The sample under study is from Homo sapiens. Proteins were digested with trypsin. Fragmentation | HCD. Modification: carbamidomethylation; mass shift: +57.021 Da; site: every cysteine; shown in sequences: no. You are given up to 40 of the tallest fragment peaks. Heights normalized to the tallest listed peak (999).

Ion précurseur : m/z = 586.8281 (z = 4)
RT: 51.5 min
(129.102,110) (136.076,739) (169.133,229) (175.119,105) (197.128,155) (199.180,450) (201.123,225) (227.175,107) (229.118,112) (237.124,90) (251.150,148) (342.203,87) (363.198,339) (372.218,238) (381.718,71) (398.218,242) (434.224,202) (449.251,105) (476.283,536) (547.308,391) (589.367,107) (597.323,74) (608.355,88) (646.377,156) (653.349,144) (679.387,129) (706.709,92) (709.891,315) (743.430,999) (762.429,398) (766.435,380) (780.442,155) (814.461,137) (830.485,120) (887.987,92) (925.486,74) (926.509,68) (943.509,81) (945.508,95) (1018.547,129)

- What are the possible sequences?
  1. LLDLDDKLLMRPGSSTILSTR (0.99)

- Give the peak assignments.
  {"175.119": "y1", "363.198": "y3", "476.283": "y4", "589.367": "y5", "1018.547": "y10", "653.349": "y12 2+", "709.891": "y13 2+", "766.435": "y14 2+", "830.485": "y15 2+", "887.987": "y16 2+", "945.508": "y17 2+", "706.709": "y19 3+", "227.175": "b2", "342.203": "b3", "926.509": "b8", "398.218": "b7-H2O 2+", "199.180": "a2", "201.123": "internal LS", "229.118": "internal LD"}

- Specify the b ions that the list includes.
  b2, b3 and b8.